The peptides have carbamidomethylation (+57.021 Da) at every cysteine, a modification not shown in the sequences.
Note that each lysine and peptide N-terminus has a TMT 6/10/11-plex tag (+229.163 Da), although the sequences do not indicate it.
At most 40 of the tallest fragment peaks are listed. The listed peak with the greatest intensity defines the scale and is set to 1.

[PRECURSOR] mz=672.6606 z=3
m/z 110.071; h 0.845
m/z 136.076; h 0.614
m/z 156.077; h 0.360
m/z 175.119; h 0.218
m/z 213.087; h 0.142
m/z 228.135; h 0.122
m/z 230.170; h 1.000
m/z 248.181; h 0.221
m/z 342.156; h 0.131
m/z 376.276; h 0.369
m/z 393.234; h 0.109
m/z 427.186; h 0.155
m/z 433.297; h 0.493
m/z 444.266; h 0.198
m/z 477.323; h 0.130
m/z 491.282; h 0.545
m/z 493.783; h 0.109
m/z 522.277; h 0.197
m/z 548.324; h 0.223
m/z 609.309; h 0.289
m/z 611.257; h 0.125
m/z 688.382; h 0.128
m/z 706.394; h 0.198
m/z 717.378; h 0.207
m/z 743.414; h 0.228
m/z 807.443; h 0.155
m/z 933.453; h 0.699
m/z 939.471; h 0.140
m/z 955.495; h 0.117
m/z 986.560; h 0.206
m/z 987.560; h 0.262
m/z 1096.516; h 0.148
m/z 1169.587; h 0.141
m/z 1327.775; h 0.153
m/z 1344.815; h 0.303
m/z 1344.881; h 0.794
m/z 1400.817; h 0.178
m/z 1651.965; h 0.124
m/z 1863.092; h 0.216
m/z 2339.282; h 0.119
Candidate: VDIDAPDVDVHGPDWH, highly likely
PTMs: only the fixed ones
Theoretical neutral mass: 2014.9588 Da
Mass error: +0.6 ppm
Matched intensity: 28%
Organism: Homo sapiens
Measured neutral mass: 2014.960 Da
Cleavage: one end was not made by the enzyme
Fragment ions: 156.077 (y1); 342.156 (y2); 611.257 (y5); 444.266 (b2); 743.414 (b5); 955.495 (b7); 1169.587 (b9); 110.071 (immonium H); 230.170 (whole tag)

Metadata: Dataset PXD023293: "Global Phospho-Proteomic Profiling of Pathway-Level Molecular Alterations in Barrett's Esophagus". The sample is from Homo sapiens. The sample: material: esophageal biopsy; multiplexed: Barrett's esophagus, paired adjacent normal and non-Barrett's control biopsies. The enzyme used for digestion was trypsin. Measurements were performed with Q Exactive HF-X as the instrument. Fragment m/z values are singly charged equivalents where a charge could be assigned, and as recorded otherwise.